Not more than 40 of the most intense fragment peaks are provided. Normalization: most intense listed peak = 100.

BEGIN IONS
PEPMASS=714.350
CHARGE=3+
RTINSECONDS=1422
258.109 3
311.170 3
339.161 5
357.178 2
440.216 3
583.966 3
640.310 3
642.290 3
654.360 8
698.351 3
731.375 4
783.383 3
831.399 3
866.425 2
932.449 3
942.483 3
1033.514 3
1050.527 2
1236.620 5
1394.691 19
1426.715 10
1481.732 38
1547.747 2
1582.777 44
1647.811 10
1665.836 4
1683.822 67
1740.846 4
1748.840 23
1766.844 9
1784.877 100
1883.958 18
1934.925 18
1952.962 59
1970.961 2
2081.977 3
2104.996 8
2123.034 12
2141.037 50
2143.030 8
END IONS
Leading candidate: ST(-h2o)SVTTTSSASVTTTSNASGRR
Est. probability: 0.15
Not ruled out: STS(-h2o)VTTTSSASVTTTSNASGRR, 0.10; S(-h2o)TSVTTTSSASVTTTSNASGRR, 0.10
The fragments leave the site open.
Neutral mass: 2140.028 Da
Annotated peaks (top candidate):
- 258.11: b3
- 339.16: b4-H2O
- 357.18: b4
- 440.22: b5-H2O
- 783.38: y16-NH3^2
- 831.40: y8-NH3
- 932.45: y9-NH3
- 942.48: y19^2
- 1033.51: y10-NH3
- 1050.53: y10
- 1236.62: y12
- 1394.69: b15
- 1481.73: y15
- 1582.78: y16
- 1665.84: y17-H2O
- 1683.82: y17
- 1766.84: y18-H2O
- 1784.88: y18
- 1883.96: y19
- 1952.96: y20-H2O
- 1970.96: y20
- 2141.04: parent

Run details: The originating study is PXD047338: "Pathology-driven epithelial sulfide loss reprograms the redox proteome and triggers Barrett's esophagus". Taxon: Homo sapiens. Sample details: material: esophageal biopsy. Digestion was done with trypsin. Measured on timsTOF Pro 2.